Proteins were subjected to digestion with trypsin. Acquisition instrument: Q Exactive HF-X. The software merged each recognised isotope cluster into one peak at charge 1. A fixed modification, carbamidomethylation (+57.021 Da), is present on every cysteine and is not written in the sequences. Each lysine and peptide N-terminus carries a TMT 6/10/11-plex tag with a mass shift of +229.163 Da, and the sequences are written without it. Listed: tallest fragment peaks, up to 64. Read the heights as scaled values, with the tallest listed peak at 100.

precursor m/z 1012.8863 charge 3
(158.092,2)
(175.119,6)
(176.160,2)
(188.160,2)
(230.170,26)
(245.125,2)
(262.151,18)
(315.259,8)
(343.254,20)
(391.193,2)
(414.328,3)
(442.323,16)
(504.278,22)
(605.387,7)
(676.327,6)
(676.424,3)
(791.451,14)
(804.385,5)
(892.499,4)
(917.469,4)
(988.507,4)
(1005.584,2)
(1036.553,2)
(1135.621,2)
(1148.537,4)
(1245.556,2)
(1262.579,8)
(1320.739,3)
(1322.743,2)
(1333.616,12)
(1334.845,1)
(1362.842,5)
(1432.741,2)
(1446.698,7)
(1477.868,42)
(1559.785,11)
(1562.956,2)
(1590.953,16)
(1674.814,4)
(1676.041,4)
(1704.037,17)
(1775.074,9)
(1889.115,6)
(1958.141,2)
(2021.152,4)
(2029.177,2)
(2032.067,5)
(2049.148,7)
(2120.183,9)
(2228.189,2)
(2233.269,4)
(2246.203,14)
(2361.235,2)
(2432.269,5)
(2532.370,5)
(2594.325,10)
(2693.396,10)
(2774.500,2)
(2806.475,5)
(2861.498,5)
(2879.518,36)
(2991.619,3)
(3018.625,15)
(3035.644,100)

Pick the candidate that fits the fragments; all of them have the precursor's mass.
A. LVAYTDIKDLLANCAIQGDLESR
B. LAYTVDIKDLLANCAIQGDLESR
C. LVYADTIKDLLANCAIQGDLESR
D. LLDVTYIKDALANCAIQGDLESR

C: LVYADTIKDLLANCAIQGDLESR. How many b and y ions does each candidate match? 30 for A, 27 for B, 34 for C and 20 for D.

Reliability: almost certain
Explained peaks: b9 = 1477.868, tag ion = 230.170, y4 = 504.278, b1 = 343.254, y2 = 262.151, b11 = 1704.037, b2 = 442.323, b10 = 1590.953, y18 = 2246.203, b5 = 791.451, y12 = 1333.616, y14 = 1559.785, b12 = 1775.074, b15 = 2120.183, y11 = 1262.579, a1 = 315.259, b3 = 605.387, y13 = 1446.698, b14 = 2049.148, y1 = 175.119, y6 = 676.327, b13 = 1889.115, y7 = 804.385, b8 = 1362.842, y16 = 2032.067, y20 = 2432.269, y15 = 1674.814, b16 = 2233.269, y10 = 1148.537, a11 = 1676.041, b6 = 892.499, y9 = 988.507, y8 = 917.469, a14 = 2021.152, b4 = 676.424, a2 = 414.328, y2-NH3 = 245.125, y3 = 391.193, y18-H2O = 2228.189, b7 = 1005.584, a10 = 1562.956, y11-NH3 = 1245.556, y19 = 2361.235, y1-NH3 = 158.092, a8 = 1334.845